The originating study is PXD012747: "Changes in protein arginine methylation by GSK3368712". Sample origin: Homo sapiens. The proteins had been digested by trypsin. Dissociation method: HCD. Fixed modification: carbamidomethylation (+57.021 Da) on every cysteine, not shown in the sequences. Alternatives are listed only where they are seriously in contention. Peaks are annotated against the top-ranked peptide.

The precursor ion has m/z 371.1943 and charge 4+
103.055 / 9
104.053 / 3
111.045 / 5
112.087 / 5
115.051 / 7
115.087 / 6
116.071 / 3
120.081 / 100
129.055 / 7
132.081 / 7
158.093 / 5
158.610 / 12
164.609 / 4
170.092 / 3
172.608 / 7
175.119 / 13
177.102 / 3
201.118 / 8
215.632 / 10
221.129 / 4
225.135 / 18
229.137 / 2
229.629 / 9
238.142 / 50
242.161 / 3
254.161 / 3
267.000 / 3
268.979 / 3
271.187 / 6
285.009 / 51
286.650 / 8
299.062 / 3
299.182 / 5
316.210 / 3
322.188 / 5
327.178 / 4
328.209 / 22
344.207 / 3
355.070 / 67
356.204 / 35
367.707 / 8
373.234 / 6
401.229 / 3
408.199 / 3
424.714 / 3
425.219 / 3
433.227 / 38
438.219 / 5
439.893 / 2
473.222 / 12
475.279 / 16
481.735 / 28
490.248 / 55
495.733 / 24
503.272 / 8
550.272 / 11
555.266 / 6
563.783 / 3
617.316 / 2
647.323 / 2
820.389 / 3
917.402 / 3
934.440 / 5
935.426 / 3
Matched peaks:
y1 +R: 175.12
y2 +F: 322.19
y5 +GGN: 550.27
y6++ +R[Dimethyl]: 367.71
y7++ +M: 433.23
y8++ +N: 490.25
y9++ +F: 563.78
b2 +GR[Dimethyl]: 242.16
b3 +G: 299.18
b4 +G: 356.20
b5 +F: 503.27
b6 +N: 617.32
y1-NH3: 158.09
y7-NH3++: 424.71
y8-NH3++: 481.74
y9-NH3++: 555.27
b2-NH3: 225.14
b4-NH3++: 170.09
a3: 271.19
a4: 328.21
a5: 475.28
GG internal: 115.05
imm. M: 104.05
imm. R-NH3: 112.09
imm. F: 120.08
y7-NH3++ isotope: 425.22
Putative peptide: GR[Dimethyl]GGFNMR[Dimethyl]GGNFR, probability 90%
Modifications: dimethylation on R2 and dimethylation on R8
Formula: C63H100N24O16S
Theoretical neutral mass: 1480.7470 Da
Share of listed intensity explained: 53%
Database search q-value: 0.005
Protein match: Heterogeneous nuclear ribonucleoprotein U (HNRNPU, Q00839)
Position in protein: 708-720
Measured neutral mass: 1480.748 Da